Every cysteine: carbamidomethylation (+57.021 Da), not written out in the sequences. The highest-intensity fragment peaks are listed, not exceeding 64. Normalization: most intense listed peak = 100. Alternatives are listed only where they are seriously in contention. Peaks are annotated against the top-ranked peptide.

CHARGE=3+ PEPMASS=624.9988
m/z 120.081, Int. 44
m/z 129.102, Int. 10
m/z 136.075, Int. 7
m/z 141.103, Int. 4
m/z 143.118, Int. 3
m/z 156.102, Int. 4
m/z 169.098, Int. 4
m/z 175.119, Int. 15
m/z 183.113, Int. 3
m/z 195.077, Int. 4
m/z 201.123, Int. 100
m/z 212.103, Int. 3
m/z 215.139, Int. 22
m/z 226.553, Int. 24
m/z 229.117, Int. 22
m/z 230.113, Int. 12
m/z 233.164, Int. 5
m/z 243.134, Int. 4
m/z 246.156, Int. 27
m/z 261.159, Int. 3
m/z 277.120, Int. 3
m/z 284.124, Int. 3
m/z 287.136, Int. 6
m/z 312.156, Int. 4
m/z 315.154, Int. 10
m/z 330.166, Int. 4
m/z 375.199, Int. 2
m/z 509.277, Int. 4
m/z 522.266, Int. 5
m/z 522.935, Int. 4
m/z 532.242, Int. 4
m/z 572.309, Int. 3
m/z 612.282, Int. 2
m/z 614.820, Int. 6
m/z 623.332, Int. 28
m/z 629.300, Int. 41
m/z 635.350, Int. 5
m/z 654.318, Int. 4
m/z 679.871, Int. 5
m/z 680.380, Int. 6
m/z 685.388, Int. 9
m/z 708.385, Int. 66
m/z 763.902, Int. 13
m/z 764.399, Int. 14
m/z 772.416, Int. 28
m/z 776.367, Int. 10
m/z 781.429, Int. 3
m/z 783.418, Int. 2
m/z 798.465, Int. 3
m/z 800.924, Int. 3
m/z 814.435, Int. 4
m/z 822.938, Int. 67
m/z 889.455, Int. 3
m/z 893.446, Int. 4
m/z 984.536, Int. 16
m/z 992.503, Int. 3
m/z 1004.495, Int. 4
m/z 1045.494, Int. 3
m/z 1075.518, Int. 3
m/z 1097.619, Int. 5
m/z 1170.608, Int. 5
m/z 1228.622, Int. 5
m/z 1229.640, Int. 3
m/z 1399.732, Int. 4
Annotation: 175.12 y1, 246.16 y2, 375.20 y3, 522.27 y4, 635.35 y5, 764.40 y6, 992.50 y8, 623.33 y10 2+, 679.87 y11 2+, 708.39 y12 2+, 772.42 y13 2+, 822.94 y14 2+, 229.12 b2, 330.17 b3, 1228.62 y10-NH3, 614.82 y10-NH3 2+, 763.90 y13-NH3 2+, 312.16 b3-H2O, 201.12 a2, 212.10 internal TQ-H2O, 215.14 internal IT, 230.11 internal TQ, 233.16 internal LF-CO, 243.13 internal EL, 261.16 internal LF, 277.12 internal FE, 287.14 internal TQG, 120.08 immonium F
First choice: DITQGLPRVEELFEAR - 99%
Modifications: none; Formula: C82H133N23O27; Theoretical neutral mass: 1871.9741 Da; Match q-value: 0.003; From protein: DNA-directed RNA polymerase subunit beta' (rpoC, H9UF08); Location: 1327-1342; Cleavage: one end was not made by the enzyme

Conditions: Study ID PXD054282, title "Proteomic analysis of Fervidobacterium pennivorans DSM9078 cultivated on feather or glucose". The sample under study is from Fervidobacterium pennivorans DSM 9078. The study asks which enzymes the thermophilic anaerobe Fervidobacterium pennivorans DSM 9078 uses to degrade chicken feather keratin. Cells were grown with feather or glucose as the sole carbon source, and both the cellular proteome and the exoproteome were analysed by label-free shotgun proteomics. Conditions of this sample: strain: DSM 9078; genome: CP003260. The digesting enzyme was trypsin. The spectra were recorded on Orbitrap Exploris 480.